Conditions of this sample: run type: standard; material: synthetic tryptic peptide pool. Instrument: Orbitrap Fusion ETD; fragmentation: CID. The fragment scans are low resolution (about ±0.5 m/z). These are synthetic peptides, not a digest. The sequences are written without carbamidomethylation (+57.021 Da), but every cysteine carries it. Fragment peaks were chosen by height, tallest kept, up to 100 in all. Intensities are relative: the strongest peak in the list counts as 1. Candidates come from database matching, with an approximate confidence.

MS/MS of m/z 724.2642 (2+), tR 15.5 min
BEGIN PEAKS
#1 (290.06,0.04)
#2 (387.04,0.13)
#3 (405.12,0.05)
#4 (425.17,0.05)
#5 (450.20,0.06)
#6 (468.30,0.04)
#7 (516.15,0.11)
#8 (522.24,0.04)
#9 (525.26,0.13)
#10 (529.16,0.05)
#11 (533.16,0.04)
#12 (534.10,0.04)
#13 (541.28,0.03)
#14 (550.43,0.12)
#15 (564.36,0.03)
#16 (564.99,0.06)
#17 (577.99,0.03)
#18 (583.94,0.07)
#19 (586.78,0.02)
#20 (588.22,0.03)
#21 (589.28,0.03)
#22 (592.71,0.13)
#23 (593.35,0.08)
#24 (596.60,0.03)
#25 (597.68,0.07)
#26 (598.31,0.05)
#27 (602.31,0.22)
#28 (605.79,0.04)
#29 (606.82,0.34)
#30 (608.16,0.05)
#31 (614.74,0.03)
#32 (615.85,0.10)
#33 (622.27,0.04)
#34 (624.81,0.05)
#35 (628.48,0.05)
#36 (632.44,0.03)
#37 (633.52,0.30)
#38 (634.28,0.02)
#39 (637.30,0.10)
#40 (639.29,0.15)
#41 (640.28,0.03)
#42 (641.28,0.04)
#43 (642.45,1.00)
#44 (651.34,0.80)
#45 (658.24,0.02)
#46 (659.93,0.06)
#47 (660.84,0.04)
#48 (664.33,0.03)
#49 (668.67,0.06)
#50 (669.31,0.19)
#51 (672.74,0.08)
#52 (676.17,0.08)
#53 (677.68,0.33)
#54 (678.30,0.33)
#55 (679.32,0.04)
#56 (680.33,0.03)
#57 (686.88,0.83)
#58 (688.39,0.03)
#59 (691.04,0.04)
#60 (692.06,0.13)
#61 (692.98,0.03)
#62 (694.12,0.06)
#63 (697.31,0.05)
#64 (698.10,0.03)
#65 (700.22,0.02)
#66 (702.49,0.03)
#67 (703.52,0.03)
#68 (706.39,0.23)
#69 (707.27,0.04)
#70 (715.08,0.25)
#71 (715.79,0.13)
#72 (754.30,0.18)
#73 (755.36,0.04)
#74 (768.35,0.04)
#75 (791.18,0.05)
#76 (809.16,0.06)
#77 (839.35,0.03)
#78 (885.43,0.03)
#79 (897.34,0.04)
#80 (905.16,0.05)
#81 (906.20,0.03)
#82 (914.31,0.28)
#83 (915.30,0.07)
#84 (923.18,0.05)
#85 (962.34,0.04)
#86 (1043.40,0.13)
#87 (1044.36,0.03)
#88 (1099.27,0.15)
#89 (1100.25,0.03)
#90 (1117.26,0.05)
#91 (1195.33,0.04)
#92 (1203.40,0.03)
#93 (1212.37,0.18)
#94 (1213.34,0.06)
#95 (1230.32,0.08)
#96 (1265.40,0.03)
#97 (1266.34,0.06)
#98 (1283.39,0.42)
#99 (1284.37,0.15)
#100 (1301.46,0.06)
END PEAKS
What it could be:
1. EDCECDNGHLAAG	99%
Formula: C54H82N18O25S2
Monoisotopic mass: 1446.5140 Da
Matched intensity: 48%
Specificity: one end was not made by the enzyme
Order not shown by the fragments: E1-D2
Assigned peaks:
b3-H2O 387.04
b3 405.12
y5-H2O 450.20
y5 468.30
b4-H2O 516.15
y6 525.26
b4 534.10
y11-H2O++ 593.35
y11++ 602.31
b10++ 615.85
y7-NH3 622.27
y7 639.29
y7 isotope 640.28
b11++ 651.34
b5-H2O 676.17
b12++ 686.88
b5 694.12
precursor-H2O++ 715.08
y8 754.30
y8 isotope 755.36
b6-H2O 791.18
b6 809.16
y9-NH3 897.34
b7-H2O 905.16
y9 914.31
y9 isotope 915.30
b7 923.18
y10 1043.40
y10 isotope 1044.36
b9-H2O 1099.27
b9 1117.26
y11 1203.40
b10-H2O 1212.37
b10 1230.32
b11-H2O 1283.39